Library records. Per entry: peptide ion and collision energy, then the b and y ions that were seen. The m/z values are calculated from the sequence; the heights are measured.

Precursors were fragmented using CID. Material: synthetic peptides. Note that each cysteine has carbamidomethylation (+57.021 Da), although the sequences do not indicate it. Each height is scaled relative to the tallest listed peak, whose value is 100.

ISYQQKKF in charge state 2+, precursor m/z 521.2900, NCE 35
-----
• 166.0863  7 y1+
• 201.1234  11 b2+
• 275.6710  5 y4++
• 294.1812  27 y2+
• 339.7003  1 y5++
• 364.1867  2 b3+
• 374.7030  3 b6++
• 421.2320  52 y6++
• 422.2762  27 y3+
• 438.7505  82 b7++
• 464.7480  100 y7++
• 492.2453  3 b4+
• 550.3348  7 y4+
• 620.3038  9 b5+
• 678.3933  11 y5+
• 748.3988  15 b6+
• 841.4567  24 y6+
• 876.4938  12 b7+
• 928.4887  10 y7+
-----

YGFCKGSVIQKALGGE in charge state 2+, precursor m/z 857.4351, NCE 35
-----
• 262.1034  3 y3+
• 368.1605  6 b3+
• 375.1874  6 y4+
• 408.2347  1 y8++
• 446.2245  8 y5+
• 450.2076  2 b8++
• 457.7689  1 y9++
• 501.2849  3 y10++
• 506.7497  3 b9++
• 528.1911  23 b4+
• 529.7957  3 y11++
• 570.7789  3 b10++
• 574.3195  25 y6+
• 593.8431  5 y12++
• 634.8264  6 b11++
• 656.2861  20 b5+
• 670.3450  28 b12++
• 673.8585  19 y13++
• 702.3781  20 y7+
• 713.3076  20 b6+
• 726.8870  100 b13++
• 747.3927  16 y14++
• 755.3978  36 b14++
• 775.9034  24 y15++
• 783.9085  82 b15++
• 800.3396  19 b7+
• 815.4622  35 y8+
• 899.4080  31 b8+
• 914.5306  11 y9+
• 1001.5626  9 y10+
• 1012.4921  43 b9+
• 1058.5841  41 y11+
• 1140.5507  32 b10+
• 1186.6790  10 y12+
• 1268.6456  23 b11+
• 1339.6827  14 b12+
• 1346.7097  3 y13+
• 1452.7667  1 b13+
-----

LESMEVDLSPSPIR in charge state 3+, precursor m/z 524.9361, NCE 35
-----
• 243.1339  28 b2+
• 285.1739  33 y5++
• 328.6899  17 y6++
• 385.2558  22 y3+
• 442.7455  11 y8++
• 461.2065  6 b4+
• 472.2878  11 y4+
• 492.2797  17 y9++
• 556.8010  11 y10++
• 569.3406  83 y5+
• 590.2490  11 b5+
• 622.3212  17 y11++
• 656.3726  56 y6+
• 665.8372  100 y12++
• 689.3174  11 b6+
• 730.3585  11 y13++
• 804.3444  61 b7+
• 917.4285  22 b8+
• 1004.4605  11 b9+
-----

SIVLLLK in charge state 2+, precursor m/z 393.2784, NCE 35
-----
• 201.1234  30 b2+
• 260.1969  2 y2+
• 300.1918  4 b3+
• 373.2809  3 y3+
• 413.2758  1 b4+
• 486.3650  9 y4+
• 526.3599  1 b5+
• 585.4334  100 y5+
• 639.4440  1 b6+
-----

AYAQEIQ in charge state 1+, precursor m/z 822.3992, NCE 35
-----
• 389.2031  2 y3+
• 434.2034  4 b4+
• 517.2617  5 y4+
• 563.2460  28 b5+
• 588.2988  19 y5+
• 676.3301  100 b6+
-----

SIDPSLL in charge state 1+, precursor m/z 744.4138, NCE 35
-----
• 245.1860  2 y2+
• 316.1503  1 b3+
• 413.2031  6 b4+
• 429.2708  61 y4+
• 500.2351  6 b5+
• 544.2977  28 y5+
• 613.3192  100 b6+
-----

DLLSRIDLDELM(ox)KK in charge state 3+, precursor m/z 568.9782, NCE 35
-----
• 229.1183  8 b2+
• 332.6885  4 y5++
• 342.2024  1 b3+
• 390.2020  2 y6++
• 407.2269  1 b7++
• 422.2432  2 y3+
• 446.7440  19 y7++
• 535.3272  3 y4+
• 585.3355  4 b5+
• 638.8501  3 y10++
• 664.3698  5 y5+
• 682.3661  38 y11++
• 698.4196  4 b6+
• 738.9081  100 y12++
• 779.3968  6 y6+
• 795.4502  1 y13++
• 813.4465  15 b7+
• 892.4808  2 y7+
• 926.5306  2 b8+
• 1041.5575  4 b9+
-----

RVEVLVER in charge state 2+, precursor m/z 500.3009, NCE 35
-----
• 175.1190  65 y1+
• 256.1768  6 b2+
• 304.1616  6 y2+
• 385.2194  32 b3+
• 403.2299  6 y3+
• 484.2878  19 b4+
• 516.3140  10 y4+
• 597.3719  39 b5+
• 615.3824  45 y5+
• 696.4403  55 b6+
• 744.4250  29 y6+
• 825.4828  100 b7+
• 843.4935  45 y7+
-----